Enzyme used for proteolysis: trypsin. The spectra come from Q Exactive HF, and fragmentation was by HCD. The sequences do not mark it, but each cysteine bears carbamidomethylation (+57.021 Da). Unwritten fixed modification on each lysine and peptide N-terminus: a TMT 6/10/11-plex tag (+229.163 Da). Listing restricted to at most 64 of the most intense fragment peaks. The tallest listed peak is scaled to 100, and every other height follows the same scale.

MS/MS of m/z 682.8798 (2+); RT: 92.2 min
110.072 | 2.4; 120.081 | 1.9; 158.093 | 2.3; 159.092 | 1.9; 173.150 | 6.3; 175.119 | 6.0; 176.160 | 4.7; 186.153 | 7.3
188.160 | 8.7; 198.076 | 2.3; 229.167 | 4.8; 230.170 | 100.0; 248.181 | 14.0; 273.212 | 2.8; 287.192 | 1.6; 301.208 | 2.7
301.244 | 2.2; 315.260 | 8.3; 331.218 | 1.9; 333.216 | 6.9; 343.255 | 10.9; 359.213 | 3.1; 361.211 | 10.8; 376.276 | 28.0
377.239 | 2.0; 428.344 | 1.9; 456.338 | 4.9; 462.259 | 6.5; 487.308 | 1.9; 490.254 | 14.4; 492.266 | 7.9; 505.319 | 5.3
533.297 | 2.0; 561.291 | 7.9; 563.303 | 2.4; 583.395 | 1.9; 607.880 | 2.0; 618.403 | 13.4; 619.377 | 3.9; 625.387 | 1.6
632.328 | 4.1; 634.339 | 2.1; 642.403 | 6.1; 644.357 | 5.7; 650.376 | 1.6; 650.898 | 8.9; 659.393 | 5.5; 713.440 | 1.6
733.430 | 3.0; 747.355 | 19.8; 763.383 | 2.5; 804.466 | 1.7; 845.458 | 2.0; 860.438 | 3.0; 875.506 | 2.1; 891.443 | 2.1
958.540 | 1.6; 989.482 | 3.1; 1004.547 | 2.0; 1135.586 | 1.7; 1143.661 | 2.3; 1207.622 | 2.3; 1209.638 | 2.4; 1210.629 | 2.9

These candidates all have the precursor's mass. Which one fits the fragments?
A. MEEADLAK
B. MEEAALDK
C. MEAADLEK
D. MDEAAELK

C, that is, MEAADLEK.

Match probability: 99%
Explained peaks: [(376.28, "y1"), (505.32, "y2"), (618.40, "y3"), (733.43, "y4"), (804.47, "y5"), (875.51, "y6"), (1004.55, "y7"), (361.21, "b1"), (490.25, "b2"), (561.29, "b3"), (632.33, "b4"), (747.36, "b5"), (860.44, "b6"), (989.48, "b7"), (487.31, "y2-H2O"), (333.22, "a1"), (462.26, "a2"), (533.30, "a3"), (230.17, "tag ion")]